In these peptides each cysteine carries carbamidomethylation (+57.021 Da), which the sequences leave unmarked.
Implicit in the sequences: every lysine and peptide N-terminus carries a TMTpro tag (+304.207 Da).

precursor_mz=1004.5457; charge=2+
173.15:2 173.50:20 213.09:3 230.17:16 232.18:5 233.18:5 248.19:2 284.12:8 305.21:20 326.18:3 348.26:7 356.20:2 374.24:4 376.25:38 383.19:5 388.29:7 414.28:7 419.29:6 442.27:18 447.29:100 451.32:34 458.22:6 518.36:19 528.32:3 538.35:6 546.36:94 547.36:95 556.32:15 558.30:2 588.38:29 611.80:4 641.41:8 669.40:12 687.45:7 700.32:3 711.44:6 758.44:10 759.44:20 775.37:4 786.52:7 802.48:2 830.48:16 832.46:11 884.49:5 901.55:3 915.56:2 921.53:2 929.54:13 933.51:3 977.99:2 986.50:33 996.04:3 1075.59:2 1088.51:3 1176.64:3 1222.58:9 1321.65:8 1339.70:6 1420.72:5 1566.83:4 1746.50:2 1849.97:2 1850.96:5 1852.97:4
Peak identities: 451.32 (y1 +K), 588.38 (y2 +H), 687.45 (y3 +V), 786.52 (y4 +V), 915.56 (y5 +E), 1075.59 (y6 +C), 1176.64 (y7 +T), 1339.70 (y8 +Y), 1566.83 (y10 +NL), 442.27 (b1 +H), 556.32 (b2 +N), 669.40 (b3 +L), 832.46 (b4 +Y), 933.51 (b5 +T), 1222.58 (b7 +CE), 611.80 (b7++), 1321.65 (b8 +V), 1420.72 (b9 +V), 414.28 (a1), 528.32 (a2), 641.41 (a3), 996.04 (prec-NH3++), 305.21 (whole tag)
Candidates:
#1 HNLYTCEVVHK, confident
Molecular formula: C77[13C]14H144N20[15N]4O24S; Monoisotopic mass: 2007.0857 Da; Bond coverage: 10 of 10; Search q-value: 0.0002

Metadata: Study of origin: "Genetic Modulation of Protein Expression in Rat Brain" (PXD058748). Material from Rattus norvegicus was analysed. The sample: material: whole brain. Proteins were digested with trypsin. Data were collected with HCD fragmentation on Orbitrap Fusion.